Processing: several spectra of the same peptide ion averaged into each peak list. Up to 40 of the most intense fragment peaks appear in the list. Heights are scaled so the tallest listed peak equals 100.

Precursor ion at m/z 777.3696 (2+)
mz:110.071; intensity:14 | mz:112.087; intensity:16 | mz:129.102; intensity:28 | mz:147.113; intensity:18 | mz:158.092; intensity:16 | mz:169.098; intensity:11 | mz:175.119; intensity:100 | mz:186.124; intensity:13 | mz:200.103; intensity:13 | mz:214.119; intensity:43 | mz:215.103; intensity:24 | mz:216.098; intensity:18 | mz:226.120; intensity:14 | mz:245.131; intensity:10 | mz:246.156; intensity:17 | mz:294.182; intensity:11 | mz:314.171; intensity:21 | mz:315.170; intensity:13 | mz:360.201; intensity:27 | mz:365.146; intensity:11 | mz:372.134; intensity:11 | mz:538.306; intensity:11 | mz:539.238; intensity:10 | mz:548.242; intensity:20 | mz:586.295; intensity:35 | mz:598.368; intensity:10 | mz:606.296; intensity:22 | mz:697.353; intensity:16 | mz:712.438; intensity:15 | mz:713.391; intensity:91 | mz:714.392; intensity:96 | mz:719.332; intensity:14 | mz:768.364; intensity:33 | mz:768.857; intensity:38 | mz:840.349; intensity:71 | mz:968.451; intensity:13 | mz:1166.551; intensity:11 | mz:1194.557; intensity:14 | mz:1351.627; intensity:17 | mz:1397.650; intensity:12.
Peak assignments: y1 +R at 175.119; y2 +A at 246.156; y3 +N at 360.201; y5 +PE at 586.295; y6 +K at 714.392; y10^2+ at 606.296; b2 +VN at 214.119; b7 at 840.349; b8 +K at 968.451; b10 +PE at 1194.557; y1-NH3 at 158.092; y6-NH3 at 697.353; y9-NH3^2+ at 548.242; y12-NH3^2+ at 719.332; b5-NH3 at 539.238; a2 at 186.124; a3 at 315.170; a10 at 1166.551; precursor-H2O^2+ at 768.364; precursor-NH3^2+ at 768.857; Imm-R-NH3 at 112.087
Interpretation: VNEVNFDKPENAR, carrying a sodium ion in place of a proton (+21.982 Da) at an undetermined site, 0.99

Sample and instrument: Biological source: Escherichia coli. Ions fragmented via HCD.